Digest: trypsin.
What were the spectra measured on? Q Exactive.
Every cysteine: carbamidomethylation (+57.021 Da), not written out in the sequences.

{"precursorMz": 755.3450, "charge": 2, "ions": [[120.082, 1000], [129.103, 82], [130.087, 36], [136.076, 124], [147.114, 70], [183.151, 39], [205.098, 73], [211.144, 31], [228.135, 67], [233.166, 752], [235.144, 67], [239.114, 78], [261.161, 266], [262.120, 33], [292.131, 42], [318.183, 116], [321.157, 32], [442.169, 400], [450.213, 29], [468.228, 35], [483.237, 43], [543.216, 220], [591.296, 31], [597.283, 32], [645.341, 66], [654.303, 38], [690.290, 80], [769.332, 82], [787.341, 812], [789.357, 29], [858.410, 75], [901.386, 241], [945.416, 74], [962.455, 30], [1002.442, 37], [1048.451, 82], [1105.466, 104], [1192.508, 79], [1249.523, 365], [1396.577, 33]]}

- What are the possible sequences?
  LFGSGFNPFTHGGGD (99%)

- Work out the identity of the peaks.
  442.169 y5 | 543.216 y6 +T | 690.290 y7 +F | 787.341 y8 +P | 901.386 y9 +N | 1048.451 y10 +F | 1105.466 y11 +G | 1192.508 y12 +S | 1249.523 y13 +G | 1396.577 y14 +F | 261.161 b2 +LF | 318.183 b3 +G | 769.332 y8-H2O | 591.296 b6-H2O | 233.166 a2 | 205.098 internal FG | 239.114 internal TH | 262.120 internal FN | 292.131 internal FGS | 483.237 internal PFTH | 597.283 internal PFTHGG | 120.082 F immonium

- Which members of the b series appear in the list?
  b2 and b3.

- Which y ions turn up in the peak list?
  y5, y6, y7, y8, y9, y10, y11, y12, y13 and y14.

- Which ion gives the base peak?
  At m/z 120.082 the ion is F immonium, which denotes the immonium ion of phenylalanine.